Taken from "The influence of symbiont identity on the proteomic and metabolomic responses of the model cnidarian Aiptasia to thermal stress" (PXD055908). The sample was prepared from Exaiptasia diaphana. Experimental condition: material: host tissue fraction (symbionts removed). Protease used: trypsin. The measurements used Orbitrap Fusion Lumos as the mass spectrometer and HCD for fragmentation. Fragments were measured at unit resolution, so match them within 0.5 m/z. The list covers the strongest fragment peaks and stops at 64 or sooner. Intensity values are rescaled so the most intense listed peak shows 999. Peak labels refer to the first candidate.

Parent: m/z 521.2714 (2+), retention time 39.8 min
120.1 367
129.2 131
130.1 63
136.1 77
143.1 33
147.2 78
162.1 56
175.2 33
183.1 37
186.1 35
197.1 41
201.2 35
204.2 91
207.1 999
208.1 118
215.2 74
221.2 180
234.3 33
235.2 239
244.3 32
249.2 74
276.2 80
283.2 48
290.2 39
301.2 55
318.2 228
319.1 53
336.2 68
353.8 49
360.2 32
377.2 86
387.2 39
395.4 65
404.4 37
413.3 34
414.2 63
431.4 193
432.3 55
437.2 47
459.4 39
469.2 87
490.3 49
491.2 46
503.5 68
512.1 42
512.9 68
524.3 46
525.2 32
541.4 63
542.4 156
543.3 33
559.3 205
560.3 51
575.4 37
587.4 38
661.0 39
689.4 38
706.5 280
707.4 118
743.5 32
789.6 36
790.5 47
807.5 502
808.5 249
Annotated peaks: F immonium at 120.1, y(1)-H2O at 129.2, y(1) at 147.2, y(2) at 204.2, a(2) at 207.1, b(2) at 235.2, y(3)-NH3 at 301.2, y(3) or b(3)-H2O at 318.2, b(3) at 336.2, y(4)-H2O at 413.3, y(4) at 431.4, y(4) isotope at 432.3, y(5)-NH3 at 542.4, y(5)-NH3 isotope at 543.3, y(5) at 559.3, y(5) isotope at 560.3, y(6)-NH3 at 689.4, y(6) at 706.5, y(7)-H2O at 789.6, y(7)-NH3 at 790.5, y(7) at 807.5, y(7) isotope at 808.5
Proposed sequence: SFTFQINGK, 0.99
Molecular formula: C48H72N12O14; Calculated mass: 1040.5291 Da; Precursor error: -0.8 ppm; Bonds covered: 6 of 8; Protein: beta-N-acetylhexosaminidase (A0A913YHV9); Species: Exaiptasia diaphana; Observed mass: 1040.528 Da